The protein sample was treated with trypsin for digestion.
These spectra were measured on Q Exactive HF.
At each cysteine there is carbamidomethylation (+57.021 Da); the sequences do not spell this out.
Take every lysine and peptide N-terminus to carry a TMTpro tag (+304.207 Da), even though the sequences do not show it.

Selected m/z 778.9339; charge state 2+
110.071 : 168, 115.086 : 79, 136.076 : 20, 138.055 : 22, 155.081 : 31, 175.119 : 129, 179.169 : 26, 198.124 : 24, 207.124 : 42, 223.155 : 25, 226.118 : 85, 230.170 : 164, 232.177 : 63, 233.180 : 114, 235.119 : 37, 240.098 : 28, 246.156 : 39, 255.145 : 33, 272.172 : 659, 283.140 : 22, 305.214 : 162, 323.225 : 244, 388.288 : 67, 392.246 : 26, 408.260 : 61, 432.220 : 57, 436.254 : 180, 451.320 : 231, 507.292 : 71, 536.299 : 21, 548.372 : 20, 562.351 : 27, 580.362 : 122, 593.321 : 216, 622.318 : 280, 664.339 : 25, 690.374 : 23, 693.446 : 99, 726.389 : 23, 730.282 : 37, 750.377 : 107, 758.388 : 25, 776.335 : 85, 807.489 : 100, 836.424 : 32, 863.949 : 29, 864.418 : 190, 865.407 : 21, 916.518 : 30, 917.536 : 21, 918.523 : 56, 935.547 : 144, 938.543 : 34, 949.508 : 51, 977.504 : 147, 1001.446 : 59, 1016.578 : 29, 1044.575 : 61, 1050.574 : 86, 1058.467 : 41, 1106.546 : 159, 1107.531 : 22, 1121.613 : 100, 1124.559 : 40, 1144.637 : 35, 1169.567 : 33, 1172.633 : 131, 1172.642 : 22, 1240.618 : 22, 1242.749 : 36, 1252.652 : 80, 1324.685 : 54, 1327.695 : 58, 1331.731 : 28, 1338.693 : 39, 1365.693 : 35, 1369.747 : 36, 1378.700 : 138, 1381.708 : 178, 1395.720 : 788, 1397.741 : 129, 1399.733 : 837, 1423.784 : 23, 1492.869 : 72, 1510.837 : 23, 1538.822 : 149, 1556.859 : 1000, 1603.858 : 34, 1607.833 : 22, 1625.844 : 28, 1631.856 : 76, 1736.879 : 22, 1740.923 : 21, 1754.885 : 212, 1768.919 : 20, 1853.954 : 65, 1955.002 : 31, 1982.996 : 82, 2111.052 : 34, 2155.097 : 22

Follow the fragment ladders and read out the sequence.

From precursor m/z 778.9339 and charge 2+, the neutral mass comes to 1555.853 Da.

Series: y; read from: C-terminus; start: water plus a proton (19.018):
y1 451.320: +432.302 = K(+304.21)
y2 580.362: +129.042 = E
y3 693.446: +113.084 = L/I
y4 807.489: +114.043 = N
y5 935.547: +128.058 = Q
y6 1050.574: +115.027 = D
y7 1121.613: +71.039 = A
Gap from the last y ion to MH+: 435.25 = M with the terminal +304.21

The b ions, taken from the N-terminus, build up from a proton (1.007):
b1 436.254: +435.247 = M with the terminal +304.21
b2 507.292: +71.038 = A
b3 622.318: +115.026 = D
b4 750.377: +128.059 = Q
b5 864.418: +114.041 = N
b6 977.504: +113.086 = L/I
b7 1106.546: +129.042 = E
Mass difference, last b ion to MH+ minus H2O: 432.30 = K(+304.21)

Answer: the peptide is MADQNLEK, with calculated mass 1555.853 Da. The steps do not tell L from I, so the letters chosen there are not shown by the ladders.

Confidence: high
Marked peaks:
| m/z | ion |
|---|---|
| 1556.859 | precursor |
| 622.318 | b3 |
| 451.320 | y1 |
| 864.418 | b5 |
| 436.254 | b1 |
| 305.214 | intact tag |
| 1106.546 | b7 |
| 977.504 | b6 |
| 935.547 | y5 |
| 580.362 | y2 |
| 750.377 | b4 |
| 807.489 | y4 |
| 1121.613 | y7 |
| 693.446 | y3 |
| 1050.574 | y6 |
| 507.292 | b2 |
| 408.260 | a1 |
| 918.523 | y5-NH3 |
| 949.508 | a6 |
| 836.424 | a5 |
| 562.351 | y2-H2O |
| 917.536 | y5-H2O |